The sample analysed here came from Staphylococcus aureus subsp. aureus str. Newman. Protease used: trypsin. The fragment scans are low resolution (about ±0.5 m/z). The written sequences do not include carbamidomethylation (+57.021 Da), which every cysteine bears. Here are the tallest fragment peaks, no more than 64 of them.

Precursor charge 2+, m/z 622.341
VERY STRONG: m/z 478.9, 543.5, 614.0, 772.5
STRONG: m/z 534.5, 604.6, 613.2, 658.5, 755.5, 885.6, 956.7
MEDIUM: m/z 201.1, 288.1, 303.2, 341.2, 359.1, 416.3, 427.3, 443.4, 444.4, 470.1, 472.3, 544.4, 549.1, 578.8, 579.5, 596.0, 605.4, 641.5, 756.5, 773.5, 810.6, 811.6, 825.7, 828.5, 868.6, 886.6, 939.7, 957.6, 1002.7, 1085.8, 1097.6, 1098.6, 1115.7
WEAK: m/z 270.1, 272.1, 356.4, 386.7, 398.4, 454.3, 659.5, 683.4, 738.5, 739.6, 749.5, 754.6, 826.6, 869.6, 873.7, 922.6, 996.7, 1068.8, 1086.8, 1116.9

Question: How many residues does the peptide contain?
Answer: 11 residues.

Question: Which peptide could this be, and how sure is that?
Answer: SAEALNNQIRK - 0.99

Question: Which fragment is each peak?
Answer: 772.5 [y6], 478.9 [y8^2], 543.5 [y9^2], 885.6 [y7], 613.2 [precursor-18^2], 956.7 [y8], 755.5 [y6-17], 534.5 [y9-18^2], 658.5 [y5], 773.5 [y6 iso1], 1097.6 [b10], 359.1 [b4], 443.4 [y7^2], 416.3 [y3], 303.2 [y2], 886.6 [y7 iso1], 939.7 [y8-17], 288.1 [b3], 544.4 [y4], 868.6 [y7-17], 1085.8 [y9], 957.6 [y8 iso1], 341.2 [b4-18], 472.3 [b5], 756.5 [y6-17 iso1], 828.5 [b8], 1098.6 [b10 iso1], 641.5 [y5-17], 386.7 [y6^2], 454.3 [b5-18], 754.6 [y6-18], 270.1 [b3-18], 1086.8 [y9 iso1], 659.5 [y5 iso1], 869.6 [y7-17 iso1], 398.4 [y3-18], 683.4 [b7-17]

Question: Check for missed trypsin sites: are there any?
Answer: Yes, 1; the enzyme did not cut after R10.